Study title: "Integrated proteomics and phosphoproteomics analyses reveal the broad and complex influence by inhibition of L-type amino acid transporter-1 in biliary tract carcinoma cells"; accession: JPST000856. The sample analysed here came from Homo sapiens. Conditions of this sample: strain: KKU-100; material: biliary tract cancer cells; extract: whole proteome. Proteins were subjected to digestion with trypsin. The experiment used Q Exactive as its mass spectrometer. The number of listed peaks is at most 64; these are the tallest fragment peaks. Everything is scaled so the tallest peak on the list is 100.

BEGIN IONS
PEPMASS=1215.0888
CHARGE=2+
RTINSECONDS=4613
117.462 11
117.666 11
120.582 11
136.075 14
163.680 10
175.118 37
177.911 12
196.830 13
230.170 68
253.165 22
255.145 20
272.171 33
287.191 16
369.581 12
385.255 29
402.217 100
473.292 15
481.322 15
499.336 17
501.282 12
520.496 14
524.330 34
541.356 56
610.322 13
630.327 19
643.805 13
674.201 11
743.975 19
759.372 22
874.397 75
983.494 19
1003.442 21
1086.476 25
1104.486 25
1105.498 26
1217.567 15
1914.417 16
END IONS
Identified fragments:
m/z 175.12: y(1)
m/z 230.17: cleaved tag
m/z 255.15: y(2)-NH3
m/z 272.17: y(2)
m/z 287.19: b(1)
m/z 402.22: b(2)
m/z 473.29: a(3)
m/z 501.28: b(3)
m/z 524.33: y(4)-NH3
m/z 541.36: y(4)
m/z 630.33: b(4)
m/z 759.37: b(5)
m/z 874.40: b(6)
m/z 983.49: y(8)-NH3
m/z 1003.44: b(7)
m/z 1086.48: b(8)-H2O
m/z 1104.49: b(8)
m/z 1105.50: b(8) isotope
m/z 1217.57: b(9)
Peptide call: [TMT6plex]-GDVEEDETIPDSEQDIRPR
Probability: 98%
Modified residues: a TMT 6/10/11-plex tag on the N-terminus; Chemical formula: C97[13C]4H162N27[15N]O41; Calculated monoisotopic mass: 2428.1557 Da; Precursor mass error: +3.0 ppm; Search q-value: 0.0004; Species: Homo sapiens